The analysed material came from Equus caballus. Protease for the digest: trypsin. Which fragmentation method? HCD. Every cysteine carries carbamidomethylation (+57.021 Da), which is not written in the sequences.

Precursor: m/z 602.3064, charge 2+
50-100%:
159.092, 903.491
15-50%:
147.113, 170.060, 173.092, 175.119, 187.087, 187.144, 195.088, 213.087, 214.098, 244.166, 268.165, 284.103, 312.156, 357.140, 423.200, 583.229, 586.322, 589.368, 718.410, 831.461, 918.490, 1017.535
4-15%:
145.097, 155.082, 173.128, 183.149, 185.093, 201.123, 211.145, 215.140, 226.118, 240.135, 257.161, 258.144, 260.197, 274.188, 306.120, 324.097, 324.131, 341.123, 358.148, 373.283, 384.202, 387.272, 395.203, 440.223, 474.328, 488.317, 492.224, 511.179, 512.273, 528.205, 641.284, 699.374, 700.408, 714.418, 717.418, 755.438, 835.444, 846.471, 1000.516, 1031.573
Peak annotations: imm(W) = 159.092, y1 = 175.119, y2-17 = 257.161, y2 = 274.188, b2-17 = 284.103, b3-17 = 341.123, b3 = 358.148, y3 = 387.272, y4 = 488.317, y5 = 589.368, y6 = 718.410, y7 = 846.471, y8 = 903.491, y9-17 = 1000.516, y9 = 1017.535
Leading candidate: WNGQETTLVR
Estimated confidence: 0.90
Calculated mass: 1202.6044 Da; Precursor mass error: -5.1 ppm; Explained intensity: 37%; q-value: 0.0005; Observed mass: 1202.598 Da